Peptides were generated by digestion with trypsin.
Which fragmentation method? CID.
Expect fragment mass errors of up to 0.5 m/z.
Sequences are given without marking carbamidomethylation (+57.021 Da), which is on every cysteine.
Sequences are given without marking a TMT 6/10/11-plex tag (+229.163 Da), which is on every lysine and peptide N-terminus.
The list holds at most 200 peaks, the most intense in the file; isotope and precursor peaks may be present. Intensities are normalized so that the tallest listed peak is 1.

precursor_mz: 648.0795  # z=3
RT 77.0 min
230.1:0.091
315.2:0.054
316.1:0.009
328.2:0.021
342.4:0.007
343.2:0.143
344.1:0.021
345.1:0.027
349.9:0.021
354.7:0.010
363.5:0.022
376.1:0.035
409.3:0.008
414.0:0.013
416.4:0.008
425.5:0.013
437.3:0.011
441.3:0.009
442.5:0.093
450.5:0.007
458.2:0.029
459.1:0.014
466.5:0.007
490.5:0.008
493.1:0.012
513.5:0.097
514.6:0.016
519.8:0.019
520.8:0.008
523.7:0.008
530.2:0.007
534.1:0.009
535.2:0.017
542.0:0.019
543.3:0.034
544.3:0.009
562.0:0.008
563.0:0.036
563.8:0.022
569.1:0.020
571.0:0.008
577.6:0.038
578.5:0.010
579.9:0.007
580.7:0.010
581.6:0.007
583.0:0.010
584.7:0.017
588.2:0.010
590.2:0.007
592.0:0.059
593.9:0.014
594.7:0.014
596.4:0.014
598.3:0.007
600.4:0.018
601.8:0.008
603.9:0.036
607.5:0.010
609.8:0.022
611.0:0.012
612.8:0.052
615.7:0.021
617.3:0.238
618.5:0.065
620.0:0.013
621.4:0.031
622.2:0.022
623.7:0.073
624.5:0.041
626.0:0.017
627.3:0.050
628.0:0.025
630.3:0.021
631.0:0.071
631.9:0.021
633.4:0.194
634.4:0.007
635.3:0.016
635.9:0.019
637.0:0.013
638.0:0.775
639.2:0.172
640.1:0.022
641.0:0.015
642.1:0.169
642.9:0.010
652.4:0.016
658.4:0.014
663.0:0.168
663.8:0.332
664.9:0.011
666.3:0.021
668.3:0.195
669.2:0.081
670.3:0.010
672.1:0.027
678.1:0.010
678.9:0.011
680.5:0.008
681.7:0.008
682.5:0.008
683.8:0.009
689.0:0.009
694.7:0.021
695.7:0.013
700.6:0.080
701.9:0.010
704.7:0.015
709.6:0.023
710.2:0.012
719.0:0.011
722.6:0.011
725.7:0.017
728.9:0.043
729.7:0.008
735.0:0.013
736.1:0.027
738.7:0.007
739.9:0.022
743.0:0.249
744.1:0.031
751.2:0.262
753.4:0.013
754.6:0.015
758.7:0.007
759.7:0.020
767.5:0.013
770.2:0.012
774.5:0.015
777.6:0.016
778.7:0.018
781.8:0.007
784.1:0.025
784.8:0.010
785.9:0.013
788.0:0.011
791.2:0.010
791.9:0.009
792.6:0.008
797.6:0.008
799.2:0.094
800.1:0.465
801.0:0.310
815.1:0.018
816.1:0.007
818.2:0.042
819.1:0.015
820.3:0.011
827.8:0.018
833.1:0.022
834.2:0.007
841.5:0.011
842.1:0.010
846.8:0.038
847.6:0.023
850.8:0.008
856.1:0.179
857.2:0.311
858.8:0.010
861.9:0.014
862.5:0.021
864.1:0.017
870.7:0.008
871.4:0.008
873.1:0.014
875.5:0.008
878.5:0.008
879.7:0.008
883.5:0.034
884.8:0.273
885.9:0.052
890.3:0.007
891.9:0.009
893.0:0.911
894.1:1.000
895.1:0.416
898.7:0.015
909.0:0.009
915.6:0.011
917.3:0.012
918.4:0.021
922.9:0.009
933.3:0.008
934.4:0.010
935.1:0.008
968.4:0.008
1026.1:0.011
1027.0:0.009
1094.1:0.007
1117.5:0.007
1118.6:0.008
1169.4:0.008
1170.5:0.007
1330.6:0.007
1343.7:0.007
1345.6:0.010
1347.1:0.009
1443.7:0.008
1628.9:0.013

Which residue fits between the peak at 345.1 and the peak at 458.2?
The difference is 113.1, which corresponds to leucine or isoleucine (L/I), residue mass 113.1.

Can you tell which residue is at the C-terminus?
The residue is arginine (R).

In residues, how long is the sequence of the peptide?
Residues: 13.

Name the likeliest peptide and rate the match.
LVTGW(+31.99)VKPIIIGR
Probability correct: 0.90

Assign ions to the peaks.
345.1,y3
458.2,y4
230.1,y4++
668.3,y6
513.5,y7++
563.0,y8++
672.1,y9++
700.6,y10++
751.2,y11++
343.2,b1
442.5,b2
543.3,b3
638.0,b7++
743.0,b9++
799.2,b10++
856.1,b11++
884.8,b12++
328.2,y3-NH3
315.2,a1
642.1,p-H2O+++
544.3,b3 isotope
669.2,y6 isotope

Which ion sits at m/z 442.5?
The peak at m/z 442.5 comes from b2, that is, the first 2 residues (LV), charge 1+.

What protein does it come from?
Isocitrate dehydrogenase [NADP] cytoplasmic (Idh1, O88844), residues 120 to 132.

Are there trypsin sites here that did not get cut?
No, none.

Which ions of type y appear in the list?
y3, y4, y6, y7, y8, y9, y10 and y11.